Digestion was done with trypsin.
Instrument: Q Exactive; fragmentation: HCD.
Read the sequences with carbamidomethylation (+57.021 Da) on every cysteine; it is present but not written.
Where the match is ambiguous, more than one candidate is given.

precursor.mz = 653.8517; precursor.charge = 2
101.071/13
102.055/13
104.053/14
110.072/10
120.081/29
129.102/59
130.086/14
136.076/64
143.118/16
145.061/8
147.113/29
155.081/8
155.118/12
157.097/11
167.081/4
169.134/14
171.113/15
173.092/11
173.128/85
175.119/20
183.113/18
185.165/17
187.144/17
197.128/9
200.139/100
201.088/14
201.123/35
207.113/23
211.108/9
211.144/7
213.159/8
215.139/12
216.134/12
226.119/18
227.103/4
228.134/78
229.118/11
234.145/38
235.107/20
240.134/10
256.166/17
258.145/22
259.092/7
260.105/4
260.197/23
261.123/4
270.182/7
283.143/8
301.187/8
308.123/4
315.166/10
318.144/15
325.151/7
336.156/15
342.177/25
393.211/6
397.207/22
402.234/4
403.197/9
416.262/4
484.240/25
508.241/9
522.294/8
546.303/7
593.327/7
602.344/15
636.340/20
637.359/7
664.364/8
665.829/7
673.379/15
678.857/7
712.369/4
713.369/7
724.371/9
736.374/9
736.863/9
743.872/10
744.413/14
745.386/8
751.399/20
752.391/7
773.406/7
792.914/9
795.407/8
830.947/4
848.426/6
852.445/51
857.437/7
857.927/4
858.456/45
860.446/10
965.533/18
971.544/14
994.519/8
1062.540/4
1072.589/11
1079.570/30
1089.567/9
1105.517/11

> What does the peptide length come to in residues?
Its length is 12 residues.

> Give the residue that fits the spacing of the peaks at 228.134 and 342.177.
The match is asparagine (N): gap 114.043, residue mass 114.043.

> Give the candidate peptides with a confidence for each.
NLNITSAAFDLK
Estimated probability: 99%
Other candidates: none found

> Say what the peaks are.
120.081  immonium F
129.102  y1-18
130.086  y1-17
147.113  y1
200.139  a2
211.108  b2-17
228.134  b2
260.197  y2
325.151  b3-17
342.177  b3
522.294  y4
593.327  y5
664.364  y6
751.399  y7
852.445  y8
965.533  y9
1062.540  y10-17
1079.570  y10

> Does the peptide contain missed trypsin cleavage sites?
Missed cleavages: none.

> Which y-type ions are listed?
y1, y2, y4, y5, y6, y7, y8, y9 and y10.